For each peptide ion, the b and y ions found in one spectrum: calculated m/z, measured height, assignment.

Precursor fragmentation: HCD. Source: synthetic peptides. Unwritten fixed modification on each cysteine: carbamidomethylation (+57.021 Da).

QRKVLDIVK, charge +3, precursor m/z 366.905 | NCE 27
143.087	3	b2 2+
147.113	879	y1
180.136	11	y3 2+
207.135	17	b3 2+
237.650	6	y4 2+
246.181	460	y2
256.669	215	b4 2+
285.167	93	b2
294.192	58	y5 2+
313.211	130	b5 2+
343.726	19	y6 2+
359.265	294	y3
370.724	550	b6 2+
407.773	18	y7 2+
413.262	999	b3
427.266	257	b7 2+
474.292	620	y4
476.801	87	b8 2+
512.330	203	b4
587.376	336	y5
625.414	84	b5
686.445	30	y6
740.441	221	b6
853.525	83	b7

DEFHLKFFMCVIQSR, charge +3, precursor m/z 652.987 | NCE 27
175.119	137	y1
245.077	262	b2
262.151	97	y2
381.700	125	y6 2+
390.210	433	y3
503.294	999	y4
529.204	280	b4
532.764	87	b8 2+
598.284	157	b9 2+
602.362	661	y5
642.288	150	b5
658.336	211	y10 2+
678.299	385	b10 2+
714.878	414	y11 2+
727.833	299	b11 2+
762.393	859	y6
783.408	577	y12 2+
784.375	98	b12 2+

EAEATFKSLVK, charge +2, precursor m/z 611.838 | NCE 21
147.113	723	y1
201.087	479	b2
246.181	243	y2
330.130	446	b3
359.265	37	y3
401.167	186	b4
411.758	32	y7 2+
446.297	302	y4
447.276	330	y8 2+
489.251	29	b9 2+
502.214	179	b5
511.798	999	y9 2+
538.785	32	b10 2+
547.316	713	y10 2+
574.392	236	y5
649.283	99	b6
721.461	513	y6
777.378	57	b7
822.508	679	y7
864.410	50	b8
893.545	638	y8
977.494	168	b9
1022.588	354	y9
1076.562	502	b10